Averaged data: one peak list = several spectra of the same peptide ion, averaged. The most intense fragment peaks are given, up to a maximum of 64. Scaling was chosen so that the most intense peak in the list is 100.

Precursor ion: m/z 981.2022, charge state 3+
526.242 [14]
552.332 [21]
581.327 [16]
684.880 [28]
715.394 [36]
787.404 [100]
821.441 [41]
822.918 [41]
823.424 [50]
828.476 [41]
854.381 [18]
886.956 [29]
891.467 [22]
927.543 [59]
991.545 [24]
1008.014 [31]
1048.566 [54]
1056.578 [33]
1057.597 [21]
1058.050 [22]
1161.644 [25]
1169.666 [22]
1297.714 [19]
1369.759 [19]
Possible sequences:
1) LLEPVYLVEIQAPEN[+0.9840]ALGGIYGVLNQK	90%
Calculated monoisotopic mass: 2940.5848 Da
Bonds covered: 12 of 26
Peak annotations:
  821.441 y7
  991.545 y9
  1048.566 y10
  1161.644 y11
  581.327 y11++
  787.404 y15++
  822.918 y16++
  886.956 y17++
  1008.014 y19++
  552.332 b5
  715.394 b6
  828.476 b7
  927.543 b8
  1056.578 b9
  1169.666 b10
  1297.714 b11
  526.242 int PEN[+0.9840]AL
  823.424 y16++ M+1
  1057.597 b9 M+1

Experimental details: The origin of the sample is Zea mays. Fragmentation | CID.